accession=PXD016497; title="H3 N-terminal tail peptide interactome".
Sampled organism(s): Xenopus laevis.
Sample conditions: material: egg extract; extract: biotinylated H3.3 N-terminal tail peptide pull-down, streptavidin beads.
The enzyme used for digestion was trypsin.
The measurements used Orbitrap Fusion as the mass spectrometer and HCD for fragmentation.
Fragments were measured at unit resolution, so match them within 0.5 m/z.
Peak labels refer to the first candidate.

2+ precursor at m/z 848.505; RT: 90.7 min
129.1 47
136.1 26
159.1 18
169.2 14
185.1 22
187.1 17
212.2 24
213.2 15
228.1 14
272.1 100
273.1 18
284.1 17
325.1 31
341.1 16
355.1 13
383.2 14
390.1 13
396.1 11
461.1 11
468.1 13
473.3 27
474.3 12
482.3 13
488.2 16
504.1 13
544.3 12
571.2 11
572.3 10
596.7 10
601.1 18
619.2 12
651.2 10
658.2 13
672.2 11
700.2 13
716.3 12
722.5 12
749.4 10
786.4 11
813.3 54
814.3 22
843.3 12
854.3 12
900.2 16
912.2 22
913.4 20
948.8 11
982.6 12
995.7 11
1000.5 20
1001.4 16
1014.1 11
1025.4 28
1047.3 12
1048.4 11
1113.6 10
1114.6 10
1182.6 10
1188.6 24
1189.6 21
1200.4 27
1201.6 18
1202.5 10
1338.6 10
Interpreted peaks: 473.3 y4, 544.3 y5 +A, 658.2 y6 +N, 1000.5 y10, 1113.6 y11 +L, 383.2 b4, 854.3 b9, 129.1 y1-H2O, 1182.6 y12-H2O, 185.1 a2, 355.1 a4, 474.3 y4 iso1, 1001.4 y10 iso1
Rank 1: LVLGLSLSAALNAPTQK
Confidence: confident, 99%
Mods: none; Molecular formula: C76H134N20O23; Calculated monoisotopic mass: 1694.9931 Da; Share of listed intensity explained: 20%; Cleavages seen: 7 of 16; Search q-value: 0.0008; Order taken from the database: L1-G4, L5-S6, S8-A9, A10-L11, P14-K17